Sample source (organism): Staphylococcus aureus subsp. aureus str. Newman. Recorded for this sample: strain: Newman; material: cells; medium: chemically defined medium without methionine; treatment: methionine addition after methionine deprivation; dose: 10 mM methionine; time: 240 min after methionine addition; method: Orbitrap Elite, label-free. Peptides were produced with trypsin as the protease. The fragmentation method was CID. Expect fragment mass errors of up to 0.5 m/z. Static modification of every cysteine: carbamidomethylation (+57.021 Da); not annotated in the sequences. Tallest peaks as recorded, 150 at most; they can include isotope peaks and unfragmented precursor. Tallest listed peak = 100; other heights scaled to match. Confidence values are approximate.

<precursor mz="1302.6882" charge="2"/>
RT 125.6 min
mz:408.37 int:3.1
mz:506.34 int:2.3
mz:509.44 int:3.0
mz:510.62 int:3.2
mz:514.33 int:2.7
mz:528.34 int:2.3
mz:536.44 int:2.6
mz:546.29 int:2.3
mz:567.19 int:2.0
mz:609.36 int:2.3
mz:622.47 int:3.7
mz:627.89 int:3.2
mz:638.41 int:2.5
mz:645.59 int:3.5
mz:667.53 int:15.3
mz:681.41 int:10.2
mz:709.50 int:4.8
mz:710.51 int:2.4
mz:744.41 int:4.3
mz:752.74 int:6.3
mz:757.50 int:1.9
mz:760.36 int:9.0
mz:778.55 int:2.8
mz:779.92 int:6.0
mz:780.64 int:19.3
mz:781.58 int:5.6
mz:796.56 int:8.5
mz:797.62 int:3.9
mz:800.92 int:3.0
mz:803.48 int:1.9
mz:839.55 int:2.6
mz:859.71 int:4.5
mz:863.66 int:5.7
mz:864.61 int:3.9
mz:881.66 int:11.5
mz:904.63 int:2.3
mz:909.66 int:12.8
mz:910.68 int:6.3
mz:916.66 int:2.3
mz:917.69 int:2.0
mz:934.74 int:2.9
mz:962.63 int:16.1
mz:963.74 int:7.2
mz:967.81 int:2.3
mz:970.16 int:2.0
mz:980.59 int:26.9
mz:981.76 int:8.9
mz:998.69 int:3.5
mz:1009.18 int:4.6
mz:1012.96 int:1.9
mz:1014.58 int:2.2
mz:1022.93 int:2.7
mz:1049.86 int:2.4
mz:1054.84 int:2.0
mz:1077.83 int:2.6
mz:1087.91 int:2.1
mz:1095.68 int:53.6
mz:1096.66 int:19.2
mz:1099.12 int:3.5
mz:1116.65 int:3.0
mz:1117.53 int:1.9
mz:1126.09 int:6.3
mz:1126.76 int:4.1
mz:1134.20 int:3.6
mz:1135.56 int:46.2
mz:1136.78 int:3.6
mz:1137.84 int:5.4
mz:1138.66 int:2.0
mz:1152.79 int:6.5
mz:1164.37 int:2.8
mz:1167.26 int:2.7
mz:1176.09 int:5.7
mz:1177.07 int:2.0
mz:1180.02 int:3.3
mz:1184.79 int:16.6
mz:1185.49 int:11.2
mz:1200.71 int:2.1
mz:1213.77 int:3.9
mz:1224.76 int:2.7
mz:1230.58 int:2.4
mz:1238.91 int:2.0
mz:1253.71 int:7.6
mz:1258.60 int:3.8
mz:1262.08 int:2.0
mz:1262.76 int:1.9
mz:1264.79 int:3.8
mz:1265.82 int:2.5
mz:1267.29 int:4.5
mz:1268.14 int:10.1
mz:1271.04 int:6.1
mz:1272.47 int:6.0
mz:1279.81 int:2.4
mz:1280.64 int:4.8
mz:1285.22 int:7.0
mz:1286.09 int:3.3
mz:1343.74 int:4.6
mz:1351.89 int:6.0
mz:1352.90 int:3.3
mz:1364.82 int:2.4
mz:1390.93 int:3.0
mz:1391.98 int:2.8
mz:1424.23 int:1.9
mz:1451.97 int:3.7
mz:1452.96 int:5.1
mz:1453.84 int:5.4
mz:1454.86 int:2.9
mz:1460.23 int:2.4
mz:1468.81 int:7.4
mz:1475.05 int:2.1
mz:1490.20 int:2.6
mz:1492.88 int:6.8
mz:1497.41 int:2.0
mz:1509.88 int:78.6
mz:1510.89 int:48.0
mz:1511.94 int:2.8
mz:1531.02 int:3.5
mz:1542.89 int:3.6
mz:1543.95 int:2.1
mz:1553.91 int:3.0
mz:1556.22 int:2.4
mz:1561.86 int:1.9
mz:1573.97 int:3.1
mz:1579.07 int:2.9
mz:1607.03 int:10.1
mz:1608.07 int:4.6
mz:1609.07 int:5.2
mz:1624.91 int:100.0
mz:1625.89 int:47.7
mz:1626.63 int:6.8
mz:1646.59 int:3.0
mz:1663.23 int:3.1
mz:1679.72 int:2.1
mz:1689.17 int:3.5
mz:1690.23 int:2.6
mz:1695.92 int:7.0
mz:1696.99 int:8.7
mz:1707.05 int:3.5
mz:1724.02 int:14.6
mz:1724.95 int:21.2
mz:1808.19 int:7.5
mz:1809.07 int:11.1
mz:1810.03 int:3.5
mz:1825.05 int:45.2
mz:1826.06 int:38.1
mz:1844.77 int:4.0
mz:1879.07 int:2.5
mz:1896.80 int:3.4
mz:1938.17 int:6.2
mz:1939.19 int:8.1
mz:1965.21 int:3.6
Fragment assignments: 408.37 (y3); 509.44 (y4); 622.47 (y5); 667.53 (b6); 709.50 (y6); 710.51 (y6 13C); 778.55 (y7-H2O); 780.64 (b7); 781.58 (b7 13C); 796.56 (y7); 797.62 (y7 13C); 863.66 (b8-H2O); 881.66 (b8); 909.66 (y8); 910.68 (y8 13C); 962.63 (b9-H2O); 963.74 (b9-H2O 13C); 980.59 (b9); 981.76 (b9 13C); 1095.68 (b10); 1096.66 (b10 13C); 1135.56 (y21^2 or b11-NH3); 1136.78 (y10); 1152.79 (b11); 1184.79 (y22^2); 1253.71 (b12); 1264.79 (y11); 1265.82 (y11 13C); 1351.89 (y12); 1352.90 (y12 13C); 1452.96 (y13); 1453.84 (y13 13C); 1468.81 (b14); 1492.88 (y14-NH3); 1509.88 (y14); 1510.89 (y14 13C); 1624.91 (y15); 1625.89 (y15 13C); 1695.92 (b16); 1696.99 (b16 13C); 1724.02 (y16); 1809.07 (b17); 1810.03 (b17 13C); 1825.05 (y17); 1826.06 (y17 13C); 1879.07 (b18-NH3); 1938.17 (y18); 1939.19 (y18 13C); 1965.21 (b19-H2O)
Peptide call: VHVPYAITVN(+0.98)GTSQNILSSLTFNK - almost certain
Error: +0.9 ppm
Explained intensity: 67%
Bond coverage: 16 of 23
Observed mass: 2603.362 Da
Stretches of unproven order: V1-H2, V3-A6, N15-I16, F22-K24